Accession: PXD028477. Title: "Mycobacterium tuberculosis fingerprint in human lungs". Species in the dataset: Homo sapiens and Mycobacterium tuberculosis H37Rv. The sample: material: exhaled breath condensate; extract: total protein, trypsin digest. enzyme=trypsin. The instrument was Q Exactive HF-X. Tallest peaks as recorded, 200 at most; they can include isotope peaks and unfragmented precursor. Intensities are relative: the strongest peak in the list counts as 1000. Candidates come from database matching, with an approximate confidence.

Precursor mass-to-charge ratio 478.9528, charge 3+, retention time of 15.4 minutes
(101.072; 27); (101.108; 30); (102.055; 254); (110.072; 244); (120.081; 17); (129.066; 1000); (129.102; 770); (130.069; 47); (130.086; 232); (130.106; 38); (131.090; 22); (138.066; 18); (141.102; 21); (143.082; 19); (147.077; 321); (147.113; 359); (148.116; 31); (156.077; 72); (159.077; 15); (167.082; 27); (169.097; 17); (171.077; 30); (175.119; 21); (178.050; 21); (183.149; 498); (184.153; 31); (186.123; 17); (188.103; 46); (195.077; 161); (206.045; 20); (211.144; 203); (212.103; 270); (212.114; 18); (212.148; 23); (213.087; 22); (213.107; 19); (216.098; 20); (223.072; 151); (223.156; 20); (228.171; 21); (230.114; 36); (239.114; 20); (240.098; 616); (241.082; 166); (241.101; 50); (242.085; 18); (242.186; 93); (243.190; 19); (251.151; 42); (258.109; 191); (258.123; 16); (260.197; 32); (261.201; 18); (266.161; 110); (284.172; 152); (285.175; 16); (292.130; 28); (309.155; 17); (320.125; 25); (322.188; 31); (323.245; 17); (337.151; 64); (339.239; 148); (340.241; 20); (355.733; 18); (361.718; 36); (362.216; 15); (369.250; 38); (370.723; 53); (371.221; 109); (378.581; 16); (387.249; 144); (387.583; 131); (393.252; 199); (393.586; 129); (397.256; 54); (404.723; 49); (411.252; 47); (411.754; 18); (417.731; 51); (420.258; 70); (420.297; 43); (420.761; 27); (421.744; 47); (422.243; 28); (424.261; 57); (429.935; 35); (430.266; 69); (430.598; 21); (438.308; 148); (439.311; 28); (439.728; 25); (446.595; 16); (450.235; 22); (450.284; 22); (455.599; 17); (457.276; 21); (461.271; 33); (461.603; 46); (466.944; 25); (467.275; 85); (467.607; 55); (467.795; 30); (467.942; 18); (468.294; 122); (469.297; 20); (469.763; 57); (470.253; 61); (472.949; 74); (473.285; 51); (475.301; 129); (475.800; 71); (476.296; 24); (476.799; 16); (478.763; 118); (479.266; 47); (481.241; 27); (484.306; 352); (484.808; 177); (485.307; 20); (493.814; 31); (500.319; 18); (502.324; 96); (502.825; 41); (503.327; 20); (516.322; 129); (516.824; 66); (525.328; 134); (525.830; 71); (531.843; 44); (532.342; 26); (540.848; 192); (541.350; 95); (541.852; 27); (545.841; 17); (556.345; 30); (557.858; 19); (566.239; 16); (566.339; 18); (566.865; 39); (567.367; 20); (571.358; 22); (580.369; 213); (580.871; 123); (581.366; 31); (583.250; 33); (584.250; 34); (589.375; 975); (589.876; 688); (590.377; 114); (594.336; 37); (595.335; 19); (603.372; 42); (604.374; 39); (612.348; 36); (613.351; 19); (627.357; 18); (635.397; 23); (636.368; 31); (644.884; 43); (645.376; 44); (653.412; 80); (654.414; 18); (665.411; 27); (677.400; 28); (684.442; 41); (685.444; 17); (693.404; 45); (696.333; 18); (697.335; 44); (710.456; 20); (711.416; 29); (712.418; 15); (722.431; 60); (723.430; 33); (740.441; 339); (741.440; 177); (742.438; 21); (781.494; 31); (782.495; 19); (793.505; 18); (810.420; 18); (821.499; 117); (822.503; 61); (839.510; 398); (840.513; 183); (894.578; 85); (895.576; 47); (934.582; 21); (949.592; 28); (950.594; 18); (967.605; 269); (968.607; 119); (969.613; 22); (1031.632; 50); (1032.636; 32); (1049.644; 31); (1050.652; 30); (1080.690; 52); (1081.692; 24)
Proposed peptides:
- EQPLKVSK[Carbamidomethyl]ALHK [fair, 75%]
Observed mass: 1433.837 Da
Peak annotations: immonium Q = 101.072; immonium K = 101.108; a1 = 102.055; immonium H = 110.072; y1-H2O = 129.102; y1-NH3 = 130.086; y1-H2O isotope = 130.106; y1-NH3 isotope = 131.090; y1 = 147.113; y1 isotope = 148.116; internal-PL-CO = 183.149; internal-PL-CO isotope = 184.153; internal-PL = 211.144; internal-PL isotope = 212.148; internal-LH-CO = 223.156; internal-KV = 228.171; a2 = 230.114; b2-H2O = 240.098; b2-NH3 = 241.082; b2-H2O isotope = 241.101; b2-NH3 isotope = 242.085; internal-LK = 242.186; internal-LK isotope = 243.190; internal-LH = 251.151; b2 = 258.109; y2-H2O = 266.161; y2 = 284.172; y2 isotope = 285.175; internal-ALH = 322.188; b3-H2O = 337.151; internal-PLK = 339.239; internal-PLK isotope = 340.241; y6-H2O^2+ = 361.718; y6-H2O^2+ isotope = 362.216; y6^2+ = 370.723; y10^3+ = 393.252; y10^3+ isotope = 393.586; y3 = 397.256; y7-H2O^2+ = 411.252; y7-H2O^2+ isotope = 411.754; y7^2+ = 420.258; y7^2+ isotope = 420.761; internal-PLKV = 438.308; internal-PLKV isotope = 439.311; b4-H2O = 450.235; y4-H2O = 450.284; internal-SK[Carbamidomethyl]AL = 457.276; y4 = 468.294; y4 isotope = 469.297; p-H2O^3+ = 472.949; p-H2O^3+ isotope = 473.285; y8-H2O^2+ = 475.301; y8-H2O^2+ isotope = 475.800; y8^2+ = 484.306; y8^2+ isotope = 484.808; y8^2+ 2nd isotope = 485.307; internal-KVSK[Carbamidomethyl] = 500.319; y9-H2O^2+ = 531.843; y9-H2O^2+ isotope = 532.342; y9^2+ = 540.848; y9^2+ isotope = 541.350; y9^2+ 2nd isotope = 541.852; y10-H2O^2+ = 580.369; y10-H2O^2+ isotope = 580.871; y10^2+ = 589.375; y10^2+ isotope = 589.876; y10^2+ 2nd isotope = 590.377; y5 = 653.412; y5 isotope = 654.414; b6-H2O = 677.400; internal-PLKVSK[Carbamidomethyl] = 710.456; y6-H2O = 722.431; y6-H2O isotope = 723.430; y6 = 740.441; y6 isotope = 741.440; y6 2nd isotope = 742.438; y7-H2O = 821.499; y7-H2O isotope = 822.503; y7 = 839.510; y7 isotope = 840.513; y8-H2O = 949.592; y8-H2O isotope = 950.594; y8 = 967.605; y8 isotope = 968.607; y8 2nd isotope = 969.613; y9 = 1080.690; y9 isotope = 1081.692